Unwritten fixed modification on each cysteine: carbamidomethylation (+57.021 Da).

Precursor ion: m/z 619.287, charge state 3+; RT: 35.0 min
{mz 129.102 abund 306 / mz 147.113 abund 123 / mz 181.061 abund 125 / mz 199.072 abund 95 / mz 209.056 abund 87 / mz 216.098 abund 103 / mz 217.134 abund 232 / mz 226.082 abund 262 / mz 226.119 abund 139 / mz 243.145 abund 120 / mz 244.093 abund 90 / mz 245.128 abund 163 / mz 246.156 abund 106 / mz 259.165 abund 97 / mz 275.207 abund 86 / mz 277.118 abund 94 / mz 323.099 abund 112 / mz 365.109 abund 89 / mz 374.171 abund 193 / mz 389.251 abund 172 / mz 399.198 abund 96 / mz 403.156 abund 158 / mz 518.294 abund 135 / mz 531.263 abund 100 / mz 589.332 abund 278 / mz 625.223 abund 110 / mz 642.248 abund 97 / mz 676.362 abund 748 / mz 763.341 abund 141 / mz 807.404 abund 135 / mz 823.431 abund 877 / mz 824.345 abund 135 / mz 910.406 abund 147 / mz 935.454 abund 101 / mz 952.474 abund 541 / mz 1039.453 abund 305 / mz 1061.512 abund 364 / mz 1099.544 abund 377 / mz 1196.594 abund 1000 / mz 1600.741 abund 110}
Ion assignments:
147.11	y1
275.21	y2
389.25	y3
518.29	y4
589.33	y5
676.36	y6
823.43	y7
952.47	y8
1099.54	y9
1196.59	y10
244.09	b2
129.10	y1-H2O
935.45	y8-NH3
226.08	b2-H2O
642.25	b6-H2O
216.10	a2
217.13	internal PF-CO
243.15	internal NK
245.13	internal PF
277.12	internal FE
374.17	internal PFE
Plausible peptides: {"ENNSNTPFEFSAENKK": "99%"}
PTMs: none; Molecular formula: C79H118N22O30; Calculated mass: 1854.8384 Da; Matched intensity: 70%; Bond coverage: 11 of 15; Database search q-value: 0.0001; Protein's organism: Schistosoma mansoni; Neutral mass: 1854.839 Da

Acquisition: This sample is of Schistosoma mansoni origin. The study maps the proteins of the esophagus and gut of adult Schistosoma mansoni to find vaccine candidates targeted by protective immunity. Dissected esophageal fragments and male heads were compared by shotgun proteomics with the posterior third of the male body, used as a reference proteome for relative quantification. Conditions of this sample: material: esophageal fragment; time: adult, 45 days after mouse infection. Proteolytic enzyme: trypsin.